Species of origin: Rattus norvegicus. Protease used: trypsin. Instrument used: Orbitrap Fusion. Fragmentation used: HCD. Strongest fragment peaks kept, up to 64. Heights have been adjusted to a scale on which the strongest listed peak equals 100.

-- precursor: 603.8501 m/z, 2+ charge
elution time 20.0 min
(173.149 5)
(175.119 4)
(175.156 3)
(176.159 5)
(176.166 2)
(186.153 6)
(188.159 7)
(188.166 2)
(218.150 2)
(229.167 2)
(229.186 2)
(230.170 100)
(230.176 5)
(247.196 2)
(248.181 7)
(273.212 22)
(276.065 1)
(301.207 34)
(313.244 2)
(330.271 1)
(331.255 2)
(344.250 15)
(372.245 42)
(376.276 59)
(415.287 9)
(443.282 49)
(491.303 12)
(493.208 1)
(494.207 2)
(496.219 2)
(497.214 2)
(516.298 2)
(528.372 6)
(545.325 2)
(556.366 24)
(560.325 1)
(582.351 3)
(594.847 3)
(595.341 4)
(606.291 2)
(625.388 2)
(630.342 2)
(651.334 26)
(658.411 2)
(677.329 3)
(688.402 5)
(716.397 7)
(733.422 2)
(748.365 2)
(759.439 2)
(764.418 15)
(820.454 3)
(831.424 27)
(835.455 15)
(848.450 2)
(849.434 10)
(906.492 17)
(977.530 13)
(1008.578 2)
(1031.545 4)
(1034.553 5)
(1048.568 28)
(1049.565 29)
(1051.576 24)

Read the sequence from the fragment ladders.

Neutral precursor mass: 1205.686 Da, from m/z 603.8501 at charge 2+.

y series, reading in from the C-terminus, initial value water plus a proton (19.018):
y1 376.276: +357.258 = K(+229.16)
y2 491.303: +115.027 = D
y3 651.334: +160.031 = C(+57.02)
y4 764.418: +113.084 = L/I
y5 835.455: +71.037 = A
y6 906.492: +71.037 = A
Whole peptide (MH+) minus the last y ion: 300.20 = A with the terminal +229.16

b series, N-terminal end first, starting from the mass of a proton (1.007):
b1 301.207: +300.200 = A with the terminal +229.16
b2 372.245: +71.038 = A
b3 443.282: +71.037 = A
b4 556.366: +113.084 = L/I
b5 716.397: +160.031 = C(+57.02)
b6 831.424: +115.027 = D
The whole peptide (MH+ - H2O) lies 357.26 above the last b ion, matching K(+229.16)

Peptide match [+229.1629]-AAALC[+57.0215]DK[+229.1629]; calc. mass 1205.684 Da. These steps cannot tell L from I.

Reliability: confident
Ion assignments: whole tag (230.170); a1 (273.212); C[+57.0215]D internal (276.065); b1 (301.207); a2 (344.250); b2 (372.245); y1 (376.276); a3 (415.287); b3 (443.282); y2 (491.303); a4 (528.372); b4 (556.366); parent-H2O++ (594.847); parent-NH3++ (595.341); y3 (651.334); a5 (688.402); b5 (716.397); y4 (764.418); b6 (831.424); y5 (835.455); y6 (906.492)